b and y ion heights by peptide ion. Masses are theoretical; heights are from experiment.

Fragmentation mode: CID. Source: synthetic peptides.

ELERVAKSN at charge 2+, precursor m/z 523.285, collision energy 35
220.093	18	y2
337.701	9	y6(2+)
348.188	18	y3
349.695	5	b6(2+)
372.177	5	b3
402.222	9	y7(2+)
413.743	36	b7(2+)
419.225	9	y4
457.259	100	b8(2+)
458.764	41	y8(2+)
627.346	14	b5
674.394	14	y6
698.383	45	b6
803.437	18	y7
826.478	91	b7
913.510	9	b8

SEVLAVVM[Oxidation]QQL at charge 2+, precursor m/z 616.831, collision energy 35
217.082	1	b2
260.160	1	y2
316.150	3	b3
388.219	4	y3
429.234	6	b4
500.271	14	b5
535.254	23	y4
599.340	100	b6
634.323	76	y5
698.408	19	b7
733.391	17	y6
804.428	8	y7
845.444	5	b8
917.512	3	y8
973.502	3	b9
1101.561	3	b10

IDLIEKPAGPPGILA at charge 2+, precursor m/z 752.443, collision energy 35
229.118	3	b2
316.223	1	y3
342.202	22	b3
455.286	17	b4
470.297	6	y5
525.303	2	y11(2+)
566.324	6	b11(2+)
567.350	35	y6
581.845	11	y12(2+)
584.329	39	b5
594.835	6	b12(2+)
624.372	27	y7
638.387	38	y13(2+)
651.377	30	b13(2+)
695.409	13	y8
712.424	42	b6
792.461	100	y9
809.477	2	b7
880.514	25	b8
920.556	45	y10
937.535	29	b9
1034.588	7	b10
1049.599	66	y11
1131.641	2	b11
1162.683	12	y12
1188.662	5	b12
1275.767	3	y13
1301.746	6	b13

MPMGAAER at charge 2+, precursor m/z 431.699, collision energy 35
175.119	4	y1
229.101	7	b2
304.162	2	y2
317.652	18	y6(2+)
360.141	14	b3
366.179	100	y7(2+)
375.199	6	y3
417.162	3	b4
446.236	6	y4
488.200	3	b5
503.257	38	y5
634.298	41	y6
688.279	5	b7
731.350	52	y7

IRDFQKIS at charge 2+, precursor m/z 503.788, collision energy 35
219.134	6	y2
270.192	1	b2
347.229	3	y3
385.219	5	b3
394.724	15	b6(2+)
447.246	9	y7(2+)
451.266	100	b7(2+)
532.288	2	b4
622.356	2	y5
660.346	16	b5
788.441	25	b6

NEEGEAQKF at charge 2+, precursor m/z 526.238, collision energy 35
166.086	11	y1
244.093	47	b2
294.181	36	y2
311.663	4	y5(2+)
373.135	31	b3
404.695	4	y7(2+)
422.240	10	y3
430.157	3	b4
443.699	20	b8(2+)
469.217	6	y8(2+)
493.277	30	y4
559.199	20	b5
622.320	7	y5
630.237	10	b6
679.341	75	y6
758.295	47	b7
808.384	100	y7
886.390	29	b8
937.426	2	y8

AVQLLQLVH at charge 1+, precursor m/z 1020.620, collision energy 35
299.171	2	b3
368.229	3	y3
412.255	10	b4
496.288	7	y4
525.340	24	b5
609.372	8	y5
653.398	17	b6
722.456	5	y6
766.482	100	b7
850.515	4	y7
865.551	81	b8

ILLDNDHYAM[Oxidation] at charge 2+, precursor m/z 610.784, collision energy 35
227.175	29	b2
237.090	3	y2
340.259	6	b3
400.154	4	y3
455.286	7	b4
497.700	44	y8(2+)
528.261	2	b9(2+)
537.213	4	y4
554.242	14	y9(2+)
569.329	2	b5
652.240	5	y5
684.356	2	b6
766.282	16	y6
821.415	4	b7
881.309	40	y7
984.479	5	b8
994.393	100	y8
1055.516	21	b9
1107.478	4	y9

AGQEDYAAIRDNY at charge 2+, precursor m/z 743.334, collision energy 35
257.124	2	b3
296.124	2	y2
386.167	6	b4
411.151	4	y3
501.194	9	b5
538.262	1	b10(2+)
550.754	6	y9(2+)
567.252	100	y4
595.775	5	b11(2+)
652.797	14	b12(2+)
664.257	13	b6
679.305	7	y11(2+)
680.336	37	y5
707.815	2	y12(2+)
735.294	3	b7
751.373	37	y6
806.332	25	b8
822.410	36	y7
919.416	54	b9
985.474	20	y8
1075.517	21	b10
1100.501	13	y9
1190.544	7	b11
1229.543	8	y10

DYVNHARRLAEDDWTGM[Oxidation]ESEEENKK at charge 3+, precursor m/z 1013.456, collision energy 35
389.251	1	y3
518.293	2	y4
598.818	1	b10(2+)
629.268	2	b5
647.336	4	y5
649.282	3	y11(2+)
663.339	7	b11(2+)
700.305	2	b6
720.853	44	b12(2+)
742.322	1	y12(2+)
778.366	50	b13(2+)
799.836	1	y13(2+)
856.406	2	b7
857.349	2	y14(2+)
863.411	4	y7
871.406	4	b14(2+)
921.930	4	b15(2+)
950.440	4	b16(2+)
992.453	100	y8
1088.479	5	b18(2+)
1091.981	1	y18(2+)
1125.591	1	b9
1139.489	2	y9
1196.628	8	b10
1205.551	1	y20(2+)
1261.038	6	b21(2+)
1274.080	1	y21(2+)
1297.558	2	y11
1325.559	7	b22(2+)
1325.671	4	b11
1331.102	2	y22(2+)
1382.581	8	b23(2+)
1440.698	3	b12
1446.628	9	b24(2+)
1483.637	7	y12
1555.725	3	b13
1598.664	6	y13

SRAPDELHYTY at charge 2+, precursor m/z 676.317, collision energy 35
244.140	1	b2
283.129	3	y2
315.178	1	b3
446.192	5	y3
453.725	68	b8(2+)
527.257	22	b5
535.257	100	b9(2+)
583.251	11	y4
585.781	95	b10(2+)
656.300	17	b6
696.335	5	y5
769.384	35	b7
825.378	8	y6
906.443	39	b8
1037.457	1	y8
1069.506	7	b9
1108.495	3	y9